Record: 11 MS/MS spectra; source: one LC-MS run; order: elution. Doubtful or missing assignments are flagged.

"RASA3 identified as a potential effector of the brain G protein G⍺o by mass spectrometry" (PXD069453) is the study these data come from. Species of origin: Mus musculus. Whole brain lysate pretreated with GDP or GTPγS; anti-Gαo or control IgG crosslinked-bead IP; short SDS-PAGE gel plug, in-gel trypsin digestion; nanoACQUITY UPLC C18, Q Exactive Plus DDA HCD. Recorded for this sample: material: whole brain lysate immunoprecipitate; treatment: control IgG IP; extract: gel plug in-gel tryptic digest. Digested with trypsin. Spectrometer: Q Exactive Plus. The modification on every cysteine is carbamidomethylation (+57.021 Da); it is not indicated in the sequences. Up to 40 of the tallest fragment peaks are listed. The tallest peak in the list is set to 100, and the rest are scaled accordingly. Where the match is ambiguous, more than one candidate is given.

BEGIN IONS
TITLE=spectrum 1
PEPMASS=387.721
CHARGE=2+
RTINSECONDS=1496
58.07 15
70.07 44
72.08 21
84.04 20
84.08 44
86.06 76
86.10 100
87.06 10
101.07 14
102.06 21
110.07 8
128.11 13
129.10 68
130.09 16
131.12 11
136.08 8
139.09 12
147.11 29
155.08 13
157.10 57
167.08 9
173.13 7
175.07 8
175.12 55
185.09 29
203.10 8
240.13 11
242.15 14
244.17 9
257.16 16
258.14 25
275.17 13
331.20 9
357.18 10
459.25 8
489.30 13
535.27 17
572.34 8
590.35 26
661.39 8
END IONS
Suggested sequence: not identified

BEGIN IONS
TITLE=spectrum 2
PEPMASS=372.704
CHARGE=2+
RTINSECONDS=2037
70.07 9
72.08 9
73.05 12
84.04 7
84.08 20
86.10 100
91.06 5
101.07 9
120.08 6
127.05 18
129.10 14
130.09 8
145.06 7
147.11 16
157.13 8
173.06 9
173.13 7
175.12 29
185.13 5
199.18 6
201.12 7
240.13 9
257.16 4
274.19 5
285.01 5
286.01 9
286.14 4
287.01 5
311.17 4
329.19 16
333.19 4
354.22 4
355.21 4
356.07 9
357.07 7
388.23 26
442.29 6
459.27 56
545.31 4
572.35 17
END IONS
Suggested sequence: GDLANVR (favoured, 75%)
Fragment annotation:
m/z 72.08: imm V
m/z 86.10: imm L/I
m/z 145.06: a2
m/z 157.13: int. LA-CO
m/z 173.06: b2
m/z 175.12: y1
m/z 185.13: int. LA
m/z 257.16: y2-NH3
m/z 274.19: y2
m/z 286.14: b3
m/z 388.23: y3
m/z 459.27: y4
m/z 572.35: y5

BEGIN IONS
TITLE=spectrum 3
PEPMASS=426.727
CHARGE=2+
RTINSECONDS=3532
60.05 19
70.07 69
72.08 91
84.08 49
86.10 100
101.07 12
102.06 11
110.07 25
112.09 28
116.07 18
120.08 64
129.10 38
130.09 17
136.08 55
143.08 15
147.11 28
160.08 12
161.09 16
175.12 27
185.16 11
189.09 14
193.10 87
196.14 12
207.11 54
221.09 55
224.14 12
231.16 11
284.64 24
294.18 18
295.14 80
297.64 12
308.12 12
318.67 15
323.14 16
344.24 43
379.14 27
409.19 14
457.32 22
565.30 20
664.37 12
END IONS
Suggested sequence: STVGVDFK (favoured, 65%)
Fragment annotation:
m/z 60.05: a1
m/z 72.08: imm V
m/z 84.08: imm K-NH3
m/z 120.08: imm F
m/z 129.10: y1-H2O
m/z 130.09: y1-NH3
m/z 147.11: y1
m/z 161.09: a2
m/z 189.09: b2
m/z 294.18: y2
m/z 565.30: y5
m/z 664.37: y6

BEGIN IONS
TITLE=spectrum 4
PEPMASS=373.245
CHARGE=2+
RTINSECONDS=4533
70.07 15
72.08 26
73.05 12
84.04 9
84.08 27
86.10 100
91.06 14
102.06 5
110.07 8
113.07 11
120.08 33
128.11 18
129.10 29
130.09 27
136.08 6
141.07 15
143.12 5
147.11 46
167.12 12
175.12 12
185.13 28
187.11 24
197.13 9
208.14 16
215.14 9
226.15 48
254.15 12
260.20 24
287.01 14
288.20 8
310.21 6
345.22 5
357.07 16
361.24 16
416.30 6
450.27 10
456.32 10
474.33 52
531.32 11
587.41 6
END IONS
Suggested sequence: TGILTLK (probable, 90%)
PTMs: none
Backbone bonds with an ion: 5 of 6
Fragment annotation:
m/z 84.08: imm K-NH3
m/z 86.10: imm L/I
m/z 129.10: y1-H2O
m/z 130.09: y1-NH3
m/z 141.07: b2-H2O
m/z 147.11: y1
m/z 197.13: int. LT-H2O
m/z 215.14: int. LT
m/z 254.15: b3-H2O
m/z 260.20: y2
m/z 361.24: y3
m/z 456.32: y4-H2O
m/z 474.33: y4
m/z 587.41: y5

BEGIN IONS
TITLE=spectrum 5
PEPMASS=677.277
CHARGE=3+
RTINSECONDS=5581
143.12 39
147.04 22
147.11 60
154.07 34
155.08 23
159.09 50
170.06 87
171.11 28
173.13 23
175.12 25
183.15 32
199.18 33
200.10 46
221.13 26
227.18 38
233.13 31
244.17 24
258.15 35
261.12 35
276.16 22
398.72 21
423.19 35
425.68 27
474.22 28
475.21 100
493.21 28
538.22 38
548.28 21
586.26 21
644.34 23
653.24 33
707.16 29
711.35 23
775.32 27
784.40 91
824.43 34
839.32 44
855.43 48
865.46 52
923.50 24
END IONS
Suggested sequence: unknown

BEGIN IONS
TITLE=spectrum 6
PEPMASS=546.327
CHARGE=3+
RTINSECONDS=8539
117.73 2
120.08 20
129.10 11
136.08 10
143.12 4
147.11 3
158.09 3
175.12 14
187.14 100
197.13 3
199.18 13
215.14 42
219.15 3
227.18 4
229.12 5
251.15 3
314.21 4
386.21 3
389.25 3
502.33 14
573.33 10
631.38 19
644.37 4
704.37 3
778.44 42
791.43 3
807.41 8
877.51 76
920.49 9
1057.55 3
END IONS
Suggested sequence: unassigned

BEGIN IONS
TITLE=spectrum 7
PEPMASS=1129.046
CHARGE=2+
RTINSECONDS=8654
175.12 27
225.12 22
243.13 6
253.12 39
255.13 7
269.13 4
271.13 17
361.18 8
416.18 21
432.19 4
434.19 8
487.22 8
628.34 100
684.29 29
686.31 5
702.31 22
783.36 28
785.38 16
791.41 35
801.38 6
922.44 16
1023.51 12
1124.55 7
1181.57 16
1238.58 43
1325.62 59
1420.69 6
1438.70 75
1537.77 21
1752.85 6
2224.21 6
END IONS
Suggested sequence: no confident match

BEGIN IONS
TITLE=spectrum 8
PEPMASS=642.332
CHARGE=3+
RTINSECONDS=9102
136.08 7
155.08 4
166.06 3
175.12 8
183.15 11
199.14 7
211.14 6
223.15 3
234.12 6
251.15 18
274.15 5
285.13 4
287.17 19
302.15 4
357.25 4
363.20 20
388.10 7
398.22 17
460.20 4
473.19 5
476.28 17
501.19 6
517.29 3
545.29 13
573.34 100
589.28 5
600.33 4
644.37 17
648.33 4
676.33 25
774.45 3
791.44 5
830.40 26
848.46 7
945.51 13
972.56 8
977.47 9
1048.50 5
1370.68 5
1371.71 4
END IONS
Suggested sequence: unidentified

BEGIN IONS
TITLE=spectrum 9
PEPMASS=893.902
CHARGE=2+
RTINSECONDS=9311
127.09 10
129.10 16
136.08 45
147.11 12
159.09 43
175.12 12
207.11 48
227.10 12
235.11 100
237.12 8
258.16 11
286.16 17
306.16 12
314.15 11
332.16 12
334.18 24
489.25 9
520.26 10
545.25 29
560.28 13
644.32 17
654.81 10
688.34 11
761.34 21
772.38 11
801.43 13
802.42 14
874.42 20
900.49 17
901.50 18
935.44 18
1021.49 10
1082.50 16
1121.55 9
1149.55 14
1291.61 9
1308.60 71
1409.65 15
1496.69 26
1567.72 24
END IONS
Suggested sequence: unassigned
A peptide near this m/z would explain some peaks: YAVWFGGSMLASTPEFYQVCHTK (3+, m/z 893.75): y1 147.11, b2 235.11, b4 520.26, y4 545.25, y5 644.32, y6 772.38, y7 935.44, y8 1082.50, y10 1308.60, y11 1409.65, y12 1496.69, y13 1567.72

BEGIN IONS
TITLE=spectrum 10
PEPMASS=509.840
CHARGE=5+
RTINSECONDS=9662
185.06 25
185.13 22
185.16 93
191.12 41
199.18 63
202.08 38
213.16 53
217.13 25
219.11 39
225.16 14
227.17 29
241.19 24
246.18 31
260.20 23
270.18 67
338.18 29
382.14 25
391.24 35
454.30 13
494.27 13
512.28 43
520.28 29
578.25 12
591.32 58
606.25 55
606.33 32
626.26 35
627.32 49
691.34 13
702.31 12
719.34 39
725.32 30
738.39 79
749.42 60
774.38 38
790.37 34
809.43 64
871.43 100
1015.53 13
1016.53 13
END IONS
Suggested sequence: no confident match

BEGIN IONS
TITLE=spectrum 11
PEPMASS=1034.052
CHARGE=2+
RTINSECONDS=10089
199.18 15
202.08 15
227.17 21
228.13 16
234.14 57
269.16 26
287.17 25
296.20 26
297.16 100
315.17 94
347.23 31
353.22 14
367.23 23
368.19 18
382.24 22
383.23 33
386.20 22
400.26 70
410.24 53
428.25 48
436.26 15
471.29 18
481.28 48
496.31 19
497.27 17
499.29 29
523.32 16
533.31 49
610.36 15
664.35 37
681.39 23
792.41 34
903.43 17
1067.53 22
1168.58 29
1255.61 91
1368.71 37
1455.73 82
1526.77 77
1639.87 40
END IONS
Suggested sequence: no peptide assigned